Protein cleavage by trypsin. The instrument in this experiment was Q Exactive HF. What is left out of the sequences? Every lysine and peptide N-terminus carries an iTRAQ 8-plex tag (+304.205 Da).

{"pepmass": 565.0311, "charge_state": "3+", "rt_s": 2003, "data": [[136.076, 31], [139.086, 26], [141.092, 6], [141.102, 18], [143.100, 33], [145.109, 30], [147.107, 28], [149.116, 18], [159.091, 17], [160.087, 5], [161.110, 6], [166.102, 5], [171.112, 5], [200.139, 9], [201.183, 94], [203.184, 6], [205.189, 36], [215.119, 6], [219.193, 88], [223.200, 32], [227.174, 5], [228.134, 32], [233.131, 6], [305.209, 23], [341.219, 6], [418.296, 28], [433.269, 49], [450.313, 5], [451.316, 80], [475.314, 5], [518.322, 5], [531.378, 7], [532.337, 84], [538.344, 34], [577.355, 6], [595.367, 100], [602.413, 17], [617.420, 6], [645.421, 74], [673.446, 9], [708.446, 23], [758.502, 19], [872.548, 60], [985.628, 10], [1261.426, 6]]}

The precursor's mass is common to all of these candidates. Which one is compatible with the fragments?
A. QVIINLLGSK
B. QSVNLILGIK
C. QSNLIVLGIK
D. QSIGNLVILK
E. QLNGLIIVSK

QVIINLLGSK, listed as A.

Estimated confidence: 99%
Identified fragments: 451.316 [y1] | 538.344 [y2] | 595.367 [y3] | 708.446 [y4] | 433.269 [b1] | 532.337 [b2] | 645.421 [b3] | 758.502 [b4] | 872.548 [b5] | 985.628 [b6] | 577.355 [y3-H2O] | 617.420 [a3] | 171.112 [LG internal] | 200.139 [IN-CO internal] | 227.174 [II internal] | 228.134 [IN internal] | 305.209 [tag ion]